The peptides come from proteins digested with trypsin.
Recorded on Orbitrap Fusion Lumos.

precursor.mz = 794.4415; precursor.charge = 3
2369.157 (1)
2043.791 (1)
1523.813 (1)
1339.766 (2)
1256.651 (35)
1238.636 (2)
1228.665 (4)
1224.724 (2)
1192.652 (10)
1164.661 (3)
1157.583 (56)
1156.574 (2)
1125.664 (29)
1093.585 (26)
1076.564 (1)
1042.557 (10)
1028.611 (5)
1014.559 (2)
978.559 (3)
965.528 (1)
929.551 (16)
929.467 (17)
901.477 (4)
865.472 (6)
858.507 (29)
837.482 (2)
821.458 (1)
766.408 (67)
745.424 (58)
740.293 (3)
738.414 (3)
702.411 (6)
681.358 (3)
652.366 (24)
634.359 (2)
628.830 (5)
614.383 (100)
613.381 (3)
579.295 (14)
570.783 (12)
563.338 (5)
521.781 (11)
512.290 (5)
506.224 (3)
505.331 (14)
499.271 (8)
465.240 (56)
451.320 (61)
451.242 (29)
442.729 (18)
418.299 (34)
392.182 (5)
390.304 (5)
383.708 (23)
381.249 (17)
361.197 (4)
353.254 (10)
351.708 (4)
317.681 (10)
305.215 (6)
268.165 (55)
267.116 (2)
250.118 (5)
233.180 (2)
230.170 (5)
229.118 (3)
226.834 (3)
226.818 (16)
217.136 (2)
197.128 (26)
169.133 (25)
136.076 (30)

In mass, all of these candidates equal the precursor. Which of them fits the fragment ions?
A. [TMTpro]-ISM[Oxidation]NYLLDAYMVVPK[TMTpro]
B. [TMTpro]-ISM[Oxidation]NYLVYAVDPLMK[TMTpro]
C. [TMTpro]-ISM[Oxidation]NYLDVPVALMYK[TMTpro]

Choice C ([TMTpro]-ISM[Oxidation]NYLDVPVALMYK[TMTpro]).

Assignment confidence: firm
Peaks accounted for:
* 451.320 = y1
* 614.383 = y2
* 745.424 = y3
* 858.507 = y4
* 929.551 = y5
* 1028.611 = y6
* 1125.664 = y7
* 563.338 = y7^2+
* 1224.724 = y8
* 1339.766 = y9
* 865.472 = y12^2+
* 418.299 = b1
* 505.331 = b2
* 652.366 = b3
* 766.408 = b4
* 929.467 = b5
* 1042.557 = b6
* 1157.583 = b7
* 1256.651 = b8
* 1523.813 = b11
* 634.359 = b3-18
* 702.411 = b4-64
* 978.559 = b6-64
* 1093.585 = b7-64
* 1192.652 = b8-64
* 1238.636 = b8-18
* 390.304 = a1
* 738.414 = a4
* 901.477 = a5
* 1014.559 = a6
* 169.133 = int. VP-28
* 197.128 = int. VP
* 229.118 = int. LD
* 268.165 = int. PVA
* 381.249 = int. PVAL
* 392.182 = int. YLD
* 506.224 = int. NYLD
* 512.290 = int. PVALM
* 136.076 = immonium Y
* 305.215 = cleaved tag